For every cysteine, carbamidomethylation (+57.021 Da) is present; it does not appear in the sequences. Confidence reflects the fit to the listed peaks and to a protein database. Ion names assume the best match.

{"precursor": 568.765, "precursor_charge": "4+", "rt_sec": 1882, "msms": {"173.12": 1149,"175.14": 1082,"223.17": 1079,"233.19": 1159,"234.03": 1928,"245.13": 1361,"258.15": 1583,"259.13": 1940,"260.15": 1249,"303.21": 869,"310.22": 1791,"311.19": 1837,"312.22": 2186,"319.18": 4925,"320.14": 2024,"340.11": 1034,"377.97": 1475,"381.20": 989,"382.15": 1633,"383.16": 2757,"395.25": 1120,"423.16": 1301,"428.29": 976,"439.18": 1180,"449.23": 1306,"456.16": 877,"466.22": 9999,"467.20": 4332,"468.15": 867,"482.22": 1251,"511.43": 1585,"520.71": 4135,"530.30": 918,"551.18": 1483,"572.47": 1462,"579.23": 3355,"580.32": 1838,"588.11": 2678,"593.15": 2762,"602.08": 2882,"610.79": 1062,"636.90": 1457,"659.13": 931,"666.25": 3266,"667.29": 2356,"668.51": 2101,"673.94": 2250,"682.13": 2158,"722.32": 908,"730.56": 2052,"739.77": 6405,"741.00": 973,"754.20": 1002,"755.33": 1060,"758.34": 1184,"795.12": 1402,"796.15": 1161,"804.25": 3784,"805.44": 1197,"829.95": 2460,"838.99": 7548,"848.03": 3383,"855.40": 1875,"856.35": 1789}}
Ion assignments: 175.14 is y1+; 319.18 is y3+; 466.22 is y4+; 579.23 is y5+; 666.25 is y6+; 530.30 is b4+; 855.40 is b7+; 428.29 is b7++; 520.71 is b9++; 739.77 is b12++; 804.25 is b13++; 245.13 is y2-NH3+; 467.20 is y4+ isotope
Proposed peptide: YRPISHTPSYCDESLFGSR
Certainty: 99%
Next best: nothing close
Mods: only the fixed ones
Molecular formula: C99H146N28O32S
Cleavages seen: 9 of 18
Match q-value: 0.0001
Source protein: RBPJ-interacting and tubulin-associated protein 1 (RITA1, Q96K30)
Location: 100-118
Neutral mass: 2271.031 Da
Stretches of unproven order: Y1-I4, S5-T7, P8-S9, Y10-D12, G17-S18

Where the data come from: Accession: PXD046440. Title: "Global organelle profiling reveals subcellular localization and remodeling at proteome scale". Organisms in this study: Homo sapiens and Human coronavirus OC43. Experimental condition: strain: HEK293; material: cells. The sample was digested using trypsin. Recorded with HCD fragmentation (instrument: Orbitrap Fusion Lumos). Low-resolution MS/MS; allow 0.5 m/z on fragment masses.